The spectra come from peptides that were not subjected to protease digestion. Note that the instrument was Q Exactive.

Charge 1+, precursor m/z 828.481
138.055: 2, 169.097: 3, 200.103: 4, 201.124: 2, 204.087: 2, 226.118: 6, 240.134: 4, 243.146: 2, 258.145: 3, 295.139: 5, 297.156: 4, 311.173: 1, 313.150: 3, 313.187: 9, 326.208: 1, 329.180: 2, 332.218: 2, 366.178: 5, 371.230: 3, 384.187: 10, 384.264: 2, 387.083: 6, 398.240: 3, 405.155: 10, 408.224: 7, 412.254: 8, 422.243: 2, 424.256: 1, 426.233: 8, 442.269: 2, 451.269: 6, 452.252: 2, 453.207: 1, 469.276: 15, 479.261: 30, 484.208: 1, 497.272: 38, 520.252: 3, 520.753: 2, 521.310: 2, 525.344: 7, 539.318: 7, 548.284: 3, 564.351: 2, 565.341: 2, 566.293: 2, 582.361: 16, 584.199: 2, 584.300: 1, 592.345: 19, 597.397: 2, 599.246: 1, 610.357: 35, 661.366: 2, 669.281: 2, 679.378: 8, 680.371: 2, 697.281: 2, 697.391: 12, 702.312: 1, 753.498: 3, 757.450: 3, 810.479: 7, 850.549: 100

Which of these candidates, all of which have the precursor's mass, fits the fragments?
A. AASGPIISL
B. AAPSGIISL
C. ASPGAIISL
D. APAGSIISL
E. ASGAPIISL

Answer: D
Matched b and y fragment ions: 6 for A, 7 for B, 7 for C, 9 for D and 6 for E.

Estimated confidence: 0.98
Assignments:
169.10 → b2
201.12 → y2-18
226.12 → PAG internal
240.13 → b3
258.15 → GSI internal
297.16 → b4
313.15 → PAGS internal
329.18 → AGSI internal
332.22 → y3
366.18 → b5-18
371.23 → GSII internal
384.19 → b5
426.23 → PAGSI internal
469.28 → a6
479.26 → b6-18
497.27 → b6
539.32 → PAGSII internal
582.36 → a7
592.35 → b7-18
610.36 → b7
679.38 → b8-18
697.39 → b8
757.45 → y8
810.48 → precursor-18